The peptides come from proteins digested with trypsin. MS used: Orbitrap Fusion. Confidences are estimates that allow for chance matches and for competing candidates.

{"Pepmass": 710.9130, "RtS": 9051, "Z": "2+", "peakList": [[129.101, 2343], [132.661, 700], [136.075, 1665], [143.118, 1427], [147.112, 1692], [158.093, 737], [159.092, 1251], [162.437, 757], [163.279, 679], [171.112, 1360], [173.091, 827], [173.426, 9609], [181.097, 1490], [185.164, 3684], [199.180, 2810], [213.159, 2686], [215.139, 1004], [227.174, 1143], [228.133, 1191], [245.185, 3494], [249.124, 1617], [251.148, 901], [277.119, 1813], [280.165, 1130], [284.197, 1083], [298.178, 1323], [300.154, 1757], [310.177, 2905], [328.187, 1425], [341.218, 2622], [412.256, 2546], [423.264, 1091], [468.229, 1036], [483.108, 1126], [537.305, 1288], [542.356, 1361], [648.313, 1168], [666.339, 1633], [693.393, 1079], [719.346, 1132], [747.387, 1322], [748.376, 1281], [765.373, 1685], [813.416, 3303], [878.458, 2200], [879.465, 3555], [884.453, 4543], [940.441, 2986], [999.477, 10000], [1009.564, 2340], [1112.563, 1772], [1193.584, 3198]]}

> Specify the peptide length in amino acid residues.
Number of residues: 13.

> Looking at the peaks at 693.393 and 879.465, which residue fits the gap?
The distance between the peaks is 186.072, which fits the residue mass of tryptophan (W), 186.079.

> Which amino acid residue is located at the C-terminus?
Leucine or isoleucine, L/I.

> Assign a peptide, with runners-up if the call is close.
VIQAPPSWPTVIL (confidence 0.99)

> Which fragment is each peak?
245.185 y2; 542.356 y5; 1009.564 y9; 213.159 b2; 341.218 b3; 412.256 b4; 693.393 b7; 879.465 b8; 227.174 y2-H2O; 185.164 a2; 280.165 int(PTV-H2O); 298.178 int(PTV); 159.092 imm W

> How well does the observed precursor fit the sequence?
The error is -0.8 ppm relative to the theoretical m/z of 710.9136.

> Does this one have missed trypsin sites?
No site was missed.

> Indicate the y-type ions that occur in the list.
y2, y5 and y9.

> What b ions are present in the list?
b2, b3, b4, b7 and b8.